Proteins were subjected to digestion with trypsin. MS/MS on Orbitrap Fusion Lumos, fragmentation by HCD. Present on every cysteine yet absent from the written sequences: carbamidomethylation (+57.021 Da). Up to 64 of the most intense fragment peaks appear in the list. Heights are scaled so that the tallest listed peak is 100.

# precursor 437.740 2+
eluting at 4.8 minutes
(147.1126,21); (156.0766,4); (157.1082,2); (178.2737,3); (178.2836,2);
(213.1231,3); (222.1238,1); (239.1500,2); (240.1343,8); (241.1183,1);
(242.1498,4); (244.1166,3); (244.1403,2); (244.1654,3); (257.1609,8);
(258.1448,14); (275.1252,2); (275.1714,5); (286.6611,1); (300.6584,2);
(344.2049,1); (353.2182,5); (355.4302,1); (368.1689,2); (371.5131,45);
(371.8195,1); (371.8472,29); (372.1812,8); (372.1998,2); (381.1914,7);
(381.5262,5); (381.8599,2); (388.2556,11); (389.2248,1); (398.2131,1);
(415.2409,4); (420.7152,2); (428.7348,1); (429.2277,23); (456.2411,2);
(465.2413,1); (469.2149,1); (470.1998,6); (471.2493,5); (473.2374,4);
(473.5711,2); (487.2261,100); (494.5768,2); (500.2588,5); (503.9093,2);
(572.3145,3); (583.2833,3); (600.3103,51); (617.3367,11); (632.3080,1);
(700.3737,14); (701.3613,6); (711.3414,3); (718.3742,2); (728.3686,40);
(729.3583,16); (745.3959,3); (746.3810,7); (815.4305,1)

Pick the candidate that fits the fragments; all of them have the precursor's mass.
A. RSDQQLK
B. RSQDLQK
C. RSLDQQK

B fits best.

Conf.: near certain
Peak assignments:
147.1126,y1
242.1498,int. LQ
244.1166,b4(2+)
244.1403,b2
257.1609,y2-H2O
258.1448,y2-NH3
275.1714,y2
300.6584,b5(2+)
344.2049,a3
372.1998,b3
388.2556,y3
428.7348,precursor-H2O(2+)
429.2277,precursor-NH3(2+)
469.2149,b4-H2O
470.1998,b4-NH3
487.2261,b4
572.3145,a5
583.2833,b5-NH3
600.3103,b5
700.3737,a6
711.3414,b6-NH3
718.3742,y6
728.3686,b6